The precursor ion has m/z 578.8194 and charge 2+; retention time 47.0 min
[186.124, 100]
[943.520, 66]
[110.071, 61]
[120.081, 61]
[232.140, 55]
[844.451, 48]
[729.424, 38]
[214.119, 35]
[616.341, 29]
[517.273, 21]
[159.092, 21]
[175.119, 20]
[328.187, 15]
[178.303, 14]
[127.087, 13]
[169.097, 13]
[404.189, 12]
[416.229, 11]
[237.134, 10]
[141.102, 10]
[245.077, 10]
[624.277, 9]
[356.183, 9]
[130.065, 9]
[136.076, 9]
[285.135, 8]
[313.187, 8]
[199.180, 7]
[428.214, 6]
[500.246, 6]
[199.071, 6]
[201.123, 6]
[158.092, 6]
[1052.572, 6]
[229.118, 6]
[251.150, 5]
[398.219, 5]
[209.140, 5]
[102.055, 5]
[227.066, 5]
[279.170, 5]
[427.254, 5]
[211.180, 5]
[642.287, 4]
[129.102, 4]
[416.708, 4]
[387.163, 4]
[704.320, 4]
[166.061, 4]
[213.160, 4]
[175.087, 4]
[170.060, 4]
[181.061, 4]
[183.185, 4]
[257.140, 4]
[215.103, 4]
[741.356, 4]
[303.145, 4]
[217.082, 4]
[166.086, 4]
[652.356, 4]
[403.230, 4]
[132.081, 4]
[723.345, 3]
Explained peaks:
a(2)	186.124
y(9)	943.520
y(2)	232.140
y(8)	844.451
y(7)	729.424
b(2)	214.119
y(6)	616.341
y(5)	517.273
y(1)	175.119
VDI internal	328.187
y(4)	404.189
b(3)	313.187
b(4)	428.214
y(5)-NH3	500.246
DI-CO internal	201.123
y(1)-NH3	158.092
DI internal	229.118
VVDI internal	427.254
y(4)-NH3	387.163
IV internal	213.160
VD internal	215.103
Peptide candidates:
- NVVDIVLGDGR [high, 99%]
Calculated mass: 1155.6248 Da | Mass error: -0.5 ppm | Share of listed intensity explained: 56% | Bonds covered: 8 of 10 | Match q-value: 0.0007 | Protein match: FAS1 domain-containing protein (O3P69_006221, A0AAW0U9L5) | Protein positions: 398-408 | Species: Scylla paramamosain | Observed mass: 1155.624 Da

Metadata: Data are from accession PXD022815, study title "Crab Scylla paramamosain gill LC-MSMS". The specimen is from Scylla paramamosain. Enzyme used for proteolysis: trypsin. Instrument = Orbitrap Fusion Lumos; fragmentation = HCD.